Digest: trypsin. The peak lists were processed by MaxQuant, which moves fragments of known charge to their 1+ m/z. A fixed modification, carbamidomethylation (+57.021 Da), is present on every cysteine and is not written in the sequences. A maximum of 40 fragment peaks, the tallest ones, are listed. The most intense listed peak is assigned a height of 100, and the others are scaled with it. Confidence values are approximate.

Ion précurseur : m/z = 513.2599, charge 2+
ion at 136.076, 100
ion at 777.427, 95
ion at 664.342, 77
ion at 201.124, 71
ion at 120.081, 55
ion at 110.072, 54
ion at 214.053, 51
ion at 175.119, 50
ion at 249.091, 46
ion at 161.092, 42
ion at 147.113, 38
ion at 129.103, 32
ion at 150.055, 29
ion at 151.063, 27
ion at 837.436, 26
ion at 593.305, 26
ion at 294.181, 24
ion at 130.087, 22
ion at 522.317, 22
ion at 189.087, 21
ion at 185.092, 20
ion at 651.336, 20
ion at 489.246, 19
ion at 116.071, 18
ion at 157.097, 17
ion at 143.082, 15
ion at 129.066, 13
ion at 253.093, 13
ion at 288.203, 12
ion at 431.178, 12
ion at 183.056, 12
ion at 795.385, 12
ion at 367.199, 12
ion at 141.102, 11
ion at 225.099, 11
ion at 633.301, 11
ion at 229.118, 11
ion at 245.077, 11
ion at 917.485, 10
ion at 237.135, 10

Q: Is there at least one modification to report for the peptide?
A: No, nothing to report.

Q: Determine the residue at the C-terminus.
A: K (lysine).

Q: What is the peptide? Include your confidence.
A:
#1 TSSVDEIFK	confident, 99%

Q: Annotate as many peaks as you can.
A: 120.081 is immonium F, 161.092 is a(2), 147.113 is y(1), 129.103 is y(1)-H2O, 837.436 is y(7), 294.181 is y(2), 130.087 is y(1)-NH3, 189.087 is b(2), 651.336 is y(5), 431.178 is int. SVDE

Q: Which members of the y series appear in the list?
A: y1, y2, y5 and y7.

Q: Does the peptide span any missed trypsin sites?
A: Zero missed sites.

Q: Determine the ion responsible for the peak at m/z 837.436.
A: m/z 837.436 corresponds to y(7), i.e. the last 7 residues (SVDEIFK), charge 1+.

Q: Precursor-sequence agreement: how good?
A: Theory gives m/z 513.2611; the error is then -2.4 ppm.